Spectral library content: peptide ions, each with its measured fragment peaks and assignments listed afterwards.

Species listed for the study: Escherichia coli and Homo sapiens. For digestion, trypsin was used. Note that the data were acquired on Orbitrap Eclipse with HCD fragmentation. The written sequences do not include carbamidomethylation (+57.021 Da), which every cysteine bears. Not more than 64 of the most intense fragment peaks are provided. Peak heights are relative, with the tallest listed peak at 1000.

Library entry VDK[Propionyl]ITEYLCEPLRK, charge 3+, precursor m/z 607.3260
110.071	102
120.081	237
129.102	264 [y(1)-H2O]
136.076	450 [immonium Y]
140.107	919
147.113	238 [y(1)]
157.134	330
173.128	102
175.119	203
181.552	133
183.149	103
185.128	310
187.108	144 [a(2)]
199.181	654
201.123	145
215.103	118 [b(2)]
215.139	107
219.113	147
227.175	811
228.171	190
231.098	124
244.166	217
256.166	122
267.116	154
270.218	362
284.124	129
298.213	284
300.156	307
394.161	102 [int. TEY]
399.224	441 [b(3)]
493.932	305
494.818	148
513.351	462 [y(4)]
521.257	117
539.790	161 [y(8)²⁺]
547.320	125
549.322	127
642.393	228 [y(5)]
654.835	537 [y(10)²⁺]
660.403	198
661.330	154
678.419	113
689.344	118
691.362	161
691.866	170
711.376	389 [y(11)²⁺]
731.441	124
740.393	1000
761.389	137
796.932	172
797.434	205
802.424	709 [y(6)]
828.421	154 [b(13)-H2O²⁺]
846.467	319
860.949	354 [y(13)²⁺]
903.457	143
915.508	303 [y(7)]
917.507	350
958.543	280
1029.586	171
1030.589	178
1078.567	302 [y(8)]
1207.610	146 [y(9)]
1308.657	355 [y(10)]
Probability: 90%

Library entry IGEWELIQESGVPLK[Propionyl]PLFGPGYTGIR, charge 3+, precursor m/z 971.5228
129.102	32
140.107	283
159.092	50 [immonium W]
175.119	35 [y(1)]
181.553	67
183.149	131
185.165	47
199.180	118
211.144	99
213.160	53
226.118	115
227.175	393
228.171	54
282.181	62
312.156	49
325.187	77
326.244	35
333.192	54
340.259	260
395.265	357 [int. PLK[Propionyl]]
404.229	78
410.240	51
411.333	36
413.276	33
425.239	46
439.328	66
499.324	81
502.193	32 [int. GEWE]
503.298	60
523.324	45
589.322	91 [y(11)²⁺]
600.345	36
615.278	89 [b(5)]
622.392	33
652.866	61
666.360	79 [y(6)]
681.383	64 [y(12)²⁺]
728.363	125 [b(6)]
763.410	123 [y(7)]
767.409	97
784.424	36
786.451	69 [y(14)²⁺]
786.952	81 [y(14)²⁺+i]
820.431	239 [y(8)]
841.446	93 [b(7)]
880.493	94
901.503	34
967.499	223 [y(9)]
993.576	54
1080.583	58 [y(10)]
1098.545	40 [b(9)]
1108.601	113
1122.549	37
1177.635	1000 [y(11)]
1207.671	49
1242.600	46 [b(11)]
1302.707	69
1304.724	691
1341.668	117 [b(12)]
1361.756	43 [y(12)]
1418.766	180
1505.798	333
1571.891	82 [y(14)]
1604.866	156
Probability: 90%

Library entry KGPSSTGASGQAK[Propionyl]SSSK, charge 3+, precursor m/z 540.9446
102.055	275
110.071	234
112.087	105
129.102	1000 [y(1)-H2O]
130.086	307 [y(1)-NH3]
140.107	190
147.113	492 [y(1)]
157.097	110
175.119	245
181.543	180
181.553	405
186.087	105
187.071	137
216.134	113 [y(2)-H2O]
234.145	186 [y(2)]
240.134	200
249.098	133
254.161	235
329.181	109
331.198	342
343.234	972
385.201	163
393.703	109
394.205	138
406.699	123 [b(10)-H2O²⁺]
408.209	327 [y(4)]
415.210	104
418.230	308
422.212	111
431.220	150
431.722	236
441.725	127
491.680	104
508.785	130
514.245	355
518.768	115
534.583	345
535.613	162
546.327	181
592.329	355 [y(5)]
615.305	239 [b(7)]
627.269	134
636.275	203
645.280	191
659.363	105
663.368	569 [y(6)]
675.366	215
686.346	463 [b(8)]
728.315	127
737.325	125
737.814	129
758.315	375
759.317	378
773.378	227 [b(9)]
774.396	122 [y(7)-NH3]
815.335	267
831.422	110 [y(8)-NH3]
833.366	159
848.446	162 [y(8)]
944.380	112
945.380	230
946.372	124
1073.425	105
1074.421	145
Probability: 90%